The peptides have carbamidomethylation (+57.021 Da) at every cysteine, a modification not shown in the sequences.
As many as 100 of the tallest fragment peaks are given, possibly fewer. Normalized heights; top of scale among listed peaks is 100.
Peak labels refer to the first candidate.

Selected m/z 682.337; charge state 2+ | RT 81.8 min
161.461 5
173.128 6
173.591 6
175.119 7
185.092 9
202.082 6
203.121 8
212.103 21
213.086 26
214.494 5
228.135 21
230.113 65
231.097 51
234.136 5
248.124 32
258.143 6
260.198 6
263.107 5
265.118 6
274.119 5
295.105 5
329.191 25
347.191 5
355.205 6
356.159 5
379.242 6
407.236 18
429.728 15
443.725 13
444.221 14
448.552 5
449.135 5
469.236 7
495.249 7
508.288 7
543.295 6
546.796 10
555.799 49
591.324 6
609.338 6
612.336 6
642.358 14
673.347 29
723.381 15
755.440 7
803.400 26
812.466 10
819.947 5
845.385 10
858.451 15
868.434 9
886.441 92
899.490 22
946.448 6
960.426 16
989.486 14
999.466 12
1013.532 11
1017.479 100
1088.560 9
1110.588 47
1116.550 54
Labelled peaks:
| m/z | ion |
|---|---|
| 248.124 | y2 |
| 347.191 | y3 |
| 407.236 | b4 |
| 508.288 | b5 |
| 609.338 | b6 |
| 723.381 | b8 |
| 886.441 | b9 |
| 443.725 | b9 2+ |
| 1017.479 | b10 |
| 1116.550 | b11 |
| 230.113 | y2-H2O |
| 231.097 | y2-NH3 |
| 591.324 | b6-H2O |
| 868.434 | b9-H2O |
| 999.466 | b10-H2O |
| 858.451 | a9 |
| 989.486 | a10 |
| 1088.560 | a11 |
| 228.135 | internal VQ |
Sequence: GVLHTTGGYMVQT, 0.99
Modified residues: none
Chemical formula: C59H94N16O19S
Matched intensity: 52%
Protein match: Propionate--CoA ligase (acs, O67872)
Observed mass: 1362.659 Da
Order taken from the database: G1-H4, Q12-T13

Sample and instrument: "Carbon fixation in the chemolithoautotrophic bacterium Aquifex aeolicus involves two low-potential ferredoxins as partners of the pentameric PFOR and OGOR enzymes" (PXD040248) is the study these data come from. The sample analysed here came from Aquifex aeolicus. Experimental condition: strain: VF5; material: cells; medium: SME mineral medium with thiosulfate under H2/CO2; time: late exponential phase; extract: total protein extract (5% SDS), S-Trap digestion. The digesting enzyme was trypsin. How were the spectra acquired? On Q Exactive, using HCD.